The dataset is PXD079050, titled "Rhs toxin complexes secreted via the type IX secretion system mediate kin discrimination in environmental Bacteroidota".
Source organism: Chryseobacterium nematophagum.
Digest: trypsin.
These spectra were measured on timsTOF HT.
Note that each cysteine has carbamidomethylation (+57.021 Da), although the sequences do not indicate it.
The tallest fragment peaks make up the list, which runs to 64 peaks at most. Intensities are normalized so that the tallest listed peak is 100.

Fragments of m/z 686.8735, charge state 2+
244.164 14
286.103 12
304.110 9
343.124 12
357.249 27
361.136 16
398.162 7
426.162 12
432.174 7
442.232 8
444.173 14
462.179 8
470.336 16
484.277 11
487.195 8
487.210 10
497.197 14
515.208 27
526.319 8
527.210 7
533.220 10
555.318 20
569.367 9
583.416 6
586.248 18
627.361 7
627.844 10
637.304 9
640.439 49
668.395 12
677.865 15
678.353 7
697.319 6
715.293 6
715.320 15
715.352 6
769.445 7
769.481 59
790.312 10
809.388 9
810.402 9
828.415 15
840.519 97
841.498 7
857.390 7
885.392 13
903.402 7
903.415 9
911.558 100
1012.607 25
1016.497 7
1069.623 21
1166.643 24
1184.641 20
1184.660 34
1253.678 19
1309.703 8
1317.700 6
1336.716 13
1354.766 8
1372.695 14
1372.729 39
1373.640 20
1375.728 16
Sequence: TSDGTAAEGLILPK
Assignment confidence: 99%
Modifications: none
Chemical formula: C59H101N15O22
Monoisotopic mass: 1371.7246 Da
Precursor error: +5.7 ppm
Explained intensity: 69%
Bond coverage: 11 of 13
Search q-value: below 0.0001
Species: Chryseobacterium nematophagum
Order not fixed by the main ion series: T1-S2, P13-K14
Peak identities: y2 244.16; b3-H2O 286.10; b3 304.11; b4-H2O 343.12; y3 357.25; b4 361.14; b5-H2O 444.17; b5 462.18; y4 470.34; b6-H2O 515.21; y11-H2O^2+ 526.32; b6 533.22; y5 583.42; b7-H2O 586.25; y13-NH3^2+ 627.84; y6 640.44; precursor-H2O^2+ 677.87; precursor-NH3^2+ 678.35; b8-H2O 715.29; y7 769.48; b9 790.31; y8 840.52; b10-H2O 885.39; b10 903.40; y9 911.56; y10 1012.61; b11 1016.50; y11 1069.62; y12-H2O 1166.64; y12 1184.66; y13-H2O 1253.68; precursor 1372.73